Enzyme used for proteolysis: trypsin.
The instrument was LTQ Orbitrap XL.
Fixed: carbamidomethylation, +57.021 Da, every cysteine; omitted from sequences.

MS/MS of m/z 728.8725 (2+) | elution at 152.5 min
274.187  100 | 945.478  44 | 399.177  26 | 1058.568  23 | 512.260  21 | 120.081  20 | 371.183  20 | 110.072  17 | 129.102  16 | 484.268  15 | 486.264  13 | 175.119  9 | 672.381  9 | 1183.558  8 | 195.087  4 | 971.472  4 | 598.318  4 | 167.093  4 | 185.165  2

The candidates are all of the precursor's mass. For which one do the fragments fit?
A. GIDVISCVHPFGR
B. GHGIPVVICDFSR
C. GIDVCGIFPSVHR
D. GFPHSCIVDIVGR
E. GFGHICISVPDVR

The answer is E. Matching b and y ions: 1 for A, 3 for B, 1 for C, 1 for D and 10 for E.

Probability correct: 0.99
Interpreted peaks:
immonium H 110.072
immonium F 120.081
int. GH-CO 167.093
y1 175.119
int. GH 195.087
y2 274.187
a4 371.183
b4 399.177
a5 484.268
y4 486.264
b5 512.260
y10++ 598.318
y8 945.478
b9 971.472
y9 1058.568
b11 1183.558